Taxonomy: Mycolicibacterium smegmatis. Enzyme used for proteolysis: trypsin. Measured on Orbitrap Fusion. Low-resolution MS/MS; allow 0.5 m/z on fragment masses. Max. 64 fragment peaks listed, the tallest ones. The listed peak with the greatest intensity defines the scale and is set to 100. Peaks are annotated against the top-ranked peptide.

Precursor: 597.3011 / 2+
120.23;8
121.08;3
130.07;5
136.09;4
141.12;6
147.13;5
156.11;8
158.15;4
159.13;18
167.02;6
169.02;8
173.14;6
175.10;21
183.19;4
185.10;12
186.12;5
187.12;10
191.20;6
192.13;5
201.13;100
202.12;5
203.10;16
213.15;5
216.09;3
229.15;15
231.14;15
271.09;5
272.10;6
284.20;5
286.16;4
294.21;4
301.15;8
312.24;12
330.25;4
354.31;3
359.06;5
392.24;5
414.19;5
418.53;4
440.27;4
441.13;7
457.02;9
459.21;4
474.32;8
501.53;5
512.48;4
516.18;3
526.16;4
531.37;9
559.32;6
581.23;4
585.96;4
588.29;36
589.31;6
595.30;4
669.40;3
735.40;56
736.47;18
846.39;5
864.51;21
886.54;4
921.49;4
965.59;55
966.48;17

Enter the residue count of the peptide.
The peptide is 10 residues long.

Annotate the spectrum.
120.23 -> F immonium; 158.15 -> y1-NH3; 159.13 -> W immonium; 175.10 -> y1; 201.13 -> a2; 229.15 -> b2; 312.24 -> b3-H2O; 330.25 -> b3; 441.13 -> b4-H2O; 459.21 -> b4; 474.32 -> y3; 531.37 -> y4; 735.40 -> y6; 736.47 -> y6 isotope; 846.39 -> y7-H2O; 864.51 -> y7; 965.59 -> y8; 966.48 -> y8 isotope

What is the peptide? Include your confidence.
#1 DITEFGGWLR	0.99

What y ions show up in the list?
y1, y3, y4, y6, y7 and y8.

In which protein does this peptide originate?
Allophanate hydrolase (atzF, A0QUF4), residues 539 to 548.

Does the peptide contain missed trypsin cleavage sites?
Zero.

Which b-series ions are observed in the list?
b2, b3 and b4.